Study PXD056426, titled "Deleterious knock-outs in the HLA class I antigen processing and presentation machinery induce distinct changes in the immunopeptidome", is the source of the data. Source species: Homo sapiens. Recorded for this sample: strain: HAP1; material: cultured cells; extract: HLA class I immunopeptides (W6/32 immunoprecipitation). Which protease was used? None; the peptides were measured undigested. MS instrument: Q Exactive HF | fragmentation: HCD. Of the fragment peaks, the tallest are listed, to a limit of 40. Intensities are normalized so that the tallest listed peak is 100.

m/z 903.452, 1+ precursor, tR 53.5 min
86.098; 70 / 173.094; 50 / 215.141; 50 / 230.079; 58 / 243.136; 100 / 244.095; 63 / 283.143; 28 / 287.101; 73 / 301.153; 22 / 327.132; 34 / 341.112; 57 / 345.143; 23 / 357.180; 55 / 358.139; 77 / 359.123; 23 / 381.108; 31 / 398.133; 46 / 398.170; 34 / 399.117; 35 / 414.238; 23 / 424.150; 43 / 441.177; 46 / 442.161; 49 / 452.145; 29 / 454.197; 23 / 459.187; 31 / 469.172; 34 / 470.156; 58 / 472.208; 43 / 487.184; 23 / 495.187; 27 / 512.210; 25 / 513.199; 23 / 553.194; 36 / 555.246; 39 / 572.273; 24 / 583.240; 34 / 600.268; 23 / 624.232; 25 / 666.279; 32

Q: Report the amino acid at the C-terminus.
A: That is leucine or isoleucine (L/I).

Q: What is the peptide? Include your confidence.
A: LENDGATAL
ID confidence: very strong

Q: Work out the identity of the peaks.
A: imm L/I (86.098); a2 (215.141); b2 (243.136); internal DGA (244.095); internal NDG (287.101); internal GATA (301.153); internal END-H2O (341.112); internal DGAT (345.143); b3 (357.180); internal NDGA (358.139); internal END (359.123); y5-H2O (414.238); b4-H2O (454.197); b4 (472.208); b5-NH3 (512.210); a6 (572.273); b6-NH3 (583.240); b6 (600.268)